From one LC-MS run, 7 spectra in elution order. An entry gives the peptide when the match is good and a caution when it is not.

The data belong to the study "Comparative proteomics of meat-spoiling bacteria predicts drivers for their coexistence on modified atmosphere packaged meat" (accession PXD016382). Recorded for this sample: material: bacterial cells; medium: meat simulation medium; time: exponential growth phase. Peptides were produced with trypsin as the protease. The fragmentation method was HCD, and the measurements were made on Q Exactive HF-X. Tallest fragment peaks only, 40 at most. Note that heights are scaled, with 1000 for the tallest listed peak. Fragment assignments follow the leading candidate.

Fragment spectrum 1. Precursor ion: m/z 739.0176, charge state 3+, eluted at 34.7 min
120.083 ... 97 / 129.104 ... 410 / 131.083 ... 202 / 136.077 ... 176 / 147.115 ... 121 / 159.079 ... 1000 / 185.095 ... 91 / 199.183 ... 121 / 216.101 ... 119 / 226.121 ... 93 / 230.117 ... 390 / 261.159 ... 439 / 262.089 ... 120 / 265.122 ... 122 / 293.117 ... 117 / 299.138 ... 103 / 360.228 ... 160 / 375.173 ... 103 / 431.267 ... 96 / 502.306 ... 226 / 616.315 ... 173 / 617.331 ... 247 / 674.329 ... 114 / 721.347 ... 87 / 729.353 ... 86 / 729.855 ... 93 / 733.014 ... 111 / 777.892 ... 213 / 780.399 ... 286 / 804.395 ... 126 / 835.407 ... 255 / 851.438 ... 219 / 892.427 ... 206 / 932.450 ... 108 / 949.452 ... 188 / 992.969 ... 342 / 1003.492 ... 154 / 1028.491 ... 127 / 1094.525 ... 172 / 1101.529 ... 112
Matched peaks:
y1: 147.115
y2: 261.159
y2++: 131.083
y3: 360.228
y4: 431.267
y5: 502.306
y6: 617.331
y7: 780.399
y8: 851.438
y10: 1094.525
y14++: 777.892
y15++: 835.407
y16++: 892.427
y17++: 949.452
y18++: 992.969
y19++: 1028.491
b2: 159.079
b3: 230.117
y1-H2O: 129.104
b4-H2O: 299.138
p-NH3+++: 733.014
internal-GAS: 216.101
F immonium: 120.083
Y immonium: 136.077
Candidate peptides:
1. TGASNNN[+0.9840]GQFKNEAYDAAVNK via the M+1 peak (strong, 85%)

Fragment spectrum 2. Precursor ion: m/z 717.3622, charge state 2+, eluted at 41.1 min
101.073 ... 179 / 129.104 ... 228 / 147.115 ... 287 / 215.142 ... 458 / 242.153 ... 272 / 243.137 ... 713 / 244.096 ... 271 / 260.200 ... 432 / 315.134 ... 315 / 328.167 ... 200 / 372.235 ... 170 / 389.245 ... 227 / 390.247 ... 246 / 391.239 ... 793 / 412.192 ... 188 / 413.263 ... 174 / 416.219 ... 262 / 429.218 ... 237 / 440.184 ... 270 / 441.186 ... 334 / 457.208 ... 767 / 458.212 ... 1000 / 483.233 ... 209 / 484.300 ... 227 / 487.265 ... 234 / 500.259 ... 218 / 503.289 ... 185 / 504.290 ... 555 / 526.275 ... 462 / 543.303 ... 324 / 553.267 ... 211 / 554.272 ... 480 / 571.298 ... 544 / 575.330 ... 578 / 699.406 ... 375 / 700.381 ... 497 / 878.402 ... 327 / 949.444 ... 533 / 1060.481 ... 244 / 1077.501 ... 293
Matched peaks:
y1: 147.115
y4: 416.219
y8: 878.402
y9: 949.444
y10: 1077.501
b2: 243.137
y1-H2O: 129.104
y10-NH3: 1060.481
a2: 215.142
Q immonium: 101.073
Candidate peptides:
1. ELIQATTEMGPDK via the M+1 peak (very strong, 99%)

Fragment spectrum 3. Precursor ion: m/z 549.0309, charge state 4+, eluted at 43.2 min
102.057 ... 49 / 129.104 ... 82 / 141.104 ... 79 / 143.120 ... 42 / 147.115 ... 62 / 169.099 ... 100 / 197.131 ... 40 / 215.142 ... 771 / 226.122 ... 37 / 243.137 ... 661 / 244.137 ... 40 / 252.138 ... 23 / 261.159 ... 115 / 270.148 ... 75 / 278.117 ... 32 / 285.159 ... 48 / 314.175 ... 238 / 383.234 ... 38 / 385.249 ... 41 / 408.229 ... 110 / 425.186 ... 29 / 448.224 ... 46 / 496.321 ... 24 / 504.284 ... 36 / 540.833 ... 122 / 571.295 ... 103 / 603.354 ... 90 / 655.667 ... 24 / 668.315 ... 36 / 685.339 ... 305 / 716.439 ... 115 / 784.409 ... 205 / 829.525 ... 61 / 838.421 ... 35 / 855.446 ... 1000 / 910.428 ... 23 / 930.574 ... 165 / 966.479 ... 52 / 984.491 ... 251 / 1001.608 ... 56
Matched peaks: no ion series assigned
Candidate peptides: unassigned

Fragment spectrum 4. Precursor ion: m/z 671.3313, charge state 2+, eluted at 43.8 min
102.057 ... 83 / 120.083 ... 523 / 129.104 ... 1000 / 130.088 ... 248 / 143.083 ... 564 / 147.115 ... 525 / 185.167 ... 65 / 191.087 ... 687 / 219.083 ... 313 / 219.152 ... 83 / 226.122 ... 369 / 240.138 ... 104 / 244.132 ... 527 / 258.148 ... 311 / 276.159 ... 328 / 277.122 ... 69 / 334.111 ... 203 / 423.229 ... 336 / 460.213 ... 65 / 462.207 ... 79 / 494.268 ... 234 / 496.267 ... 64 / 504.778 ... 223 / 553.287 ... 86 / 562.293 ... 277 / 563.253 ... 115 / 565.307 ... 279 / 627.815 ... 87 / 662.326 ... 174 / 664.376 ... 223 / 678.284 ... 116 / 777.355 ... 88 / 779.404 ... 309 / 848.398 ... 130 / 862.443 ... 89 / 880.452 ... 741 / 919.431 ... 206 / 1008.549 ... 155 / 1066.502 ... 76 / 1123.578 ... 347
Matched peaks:
y1: 147.115
y2: 276.159
y3: 423.229
y4: 494.268
y5: 565.307
y6: 664.376
y7: 779.404
y8: 880.452
y9: 1008.549
y9++: 504.778
y10: 1123.578
y10++: 562.293
y11++: 627.815
b2: 219.083
b3: 334.111
b4: 462.207
b5: 563.253
b6: 678.284
b7: 777.355
b8: 848.398
b9: 919.431
b10: 1066.502
y1-H2O: 129.104
y1-NH3: 130.088
y2-H2O: 258.148
y8-H2O: 862.443
y9-NH3++: 496.267
y10-H2O++: 553.287
a2: 191.087
p-H2O++: 662.326
internal-AA: 143.083
internal-DK: 244.132
internal-FE: 277.122
internal-DKTD: 460.213
E immonium: 102.057
F immonium: 120.083
Candidate peptides:
1. SMDKTDVAAFEK (very strong, 99%)

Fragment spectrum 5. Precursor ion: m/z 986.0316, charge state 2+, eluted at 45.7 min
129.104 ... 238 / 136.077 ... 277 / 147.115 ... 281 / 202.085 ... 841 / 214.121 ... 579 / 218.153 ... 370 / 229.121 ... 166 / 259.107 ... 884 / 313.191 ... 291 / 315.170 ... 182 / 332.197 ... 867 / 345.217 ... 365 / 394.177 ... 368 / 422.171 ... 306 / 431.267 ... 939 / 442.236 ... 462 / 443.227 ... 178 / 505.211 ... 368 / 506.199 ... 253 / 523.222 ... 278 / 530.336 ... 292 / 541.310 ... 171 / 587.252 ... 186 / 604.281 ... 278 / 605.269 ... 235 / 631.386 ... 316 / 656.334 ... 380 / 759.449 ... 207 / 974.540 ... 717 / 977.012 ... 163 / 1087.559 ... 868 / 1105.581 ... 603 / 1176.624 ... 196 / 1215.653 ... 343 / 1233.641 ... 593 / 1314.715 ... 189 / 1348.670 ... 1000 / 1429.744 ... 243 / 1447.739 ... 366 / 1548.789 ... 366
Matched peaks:
y1: 147.115
y3: 345.217
y10: 1087.559
y11: 1215.653
y12: 1314.715
y13: 1429.744
b2: 214.121
b3: 313.191
b4: 442.236
b5: 541.310
b6: 656.334
y1-H2O: 129.104
p-NH3++: 977.012
Candidate peptides:
1. VNVEVDVKPTLGMENPTK via the M+1 peak (very strong, 99%)

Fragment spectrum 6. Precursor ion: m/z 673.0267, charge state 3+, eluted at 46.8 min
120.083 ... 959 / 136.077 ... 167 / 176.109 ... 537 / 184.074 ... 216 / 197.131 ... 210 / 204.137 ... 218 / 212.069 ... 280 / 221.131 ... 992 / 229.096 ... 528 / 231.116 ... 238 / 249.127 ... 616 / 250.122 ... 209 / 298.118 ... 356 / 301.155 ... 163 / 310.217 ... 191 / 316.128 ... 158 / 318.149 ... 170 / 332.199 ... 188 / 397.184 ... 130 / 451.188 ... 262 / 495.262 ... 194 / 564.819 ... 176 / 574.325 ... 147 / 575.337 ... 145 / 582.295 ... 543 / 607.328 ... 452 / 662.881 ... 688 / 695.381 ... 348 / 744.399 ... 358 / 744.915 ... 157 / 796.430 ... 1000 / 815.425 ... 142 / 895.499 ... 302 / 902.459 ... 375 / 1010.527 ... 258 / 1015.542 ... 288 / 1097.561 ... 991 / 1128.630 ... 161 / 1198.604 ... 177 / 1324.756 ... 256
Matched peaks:
y5: 607.328
y7: 815.425
y8: 902.459
y9: 1015.542
y10: 1128.630
y10++: 564.819
y12: 1324.756
y12++: 662.881
b2: 229.096
b3: 316.128
b2-NH3: 212.069
b3-H2O: 298.118
b4-H2O: 397.184
internal-NSV: 301.155
internal-PVL: 310.217
Y immonium: 136.077
Candidate peptides:
1. NNSVNYPVLLSAHPTYAR via the M+1 peak (very strong, 98%)

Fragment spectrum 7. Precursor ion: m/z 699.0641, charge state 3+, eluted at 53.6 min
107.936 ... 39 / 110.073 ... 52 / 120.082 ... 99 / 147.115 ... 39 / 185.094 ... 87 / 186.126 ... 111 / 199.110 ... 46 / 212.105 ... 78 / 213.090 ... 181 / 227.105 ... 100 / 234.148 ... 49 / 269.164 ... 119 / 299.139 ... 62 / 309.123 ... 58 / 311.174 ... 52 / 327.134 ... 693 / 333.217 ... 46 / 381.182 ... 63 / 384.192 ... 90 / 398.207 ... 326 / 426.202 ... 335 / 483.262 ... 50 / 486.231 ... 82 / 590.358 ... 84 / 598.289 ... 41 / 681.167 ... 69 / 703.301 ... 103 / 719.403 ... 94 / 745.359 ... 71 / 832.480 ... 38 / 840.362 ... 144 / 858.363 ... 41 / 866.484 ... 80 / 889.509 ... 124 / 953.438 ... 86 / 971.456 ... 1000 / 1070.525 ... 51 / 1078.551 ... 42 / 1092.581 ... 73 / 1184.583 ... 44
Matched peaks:
y1: 147.115
y2: 234.148
y3: 333.217
y6: 590.358
y7: 719.403
y8: 832.480
y9: 889.509
b8: 866.484
b10: 1092.581
H immonium: 110.073
Candidate peptides:
1. STLLNHLSPELGLETGVVSK via the M+1 peak (strong, 90%)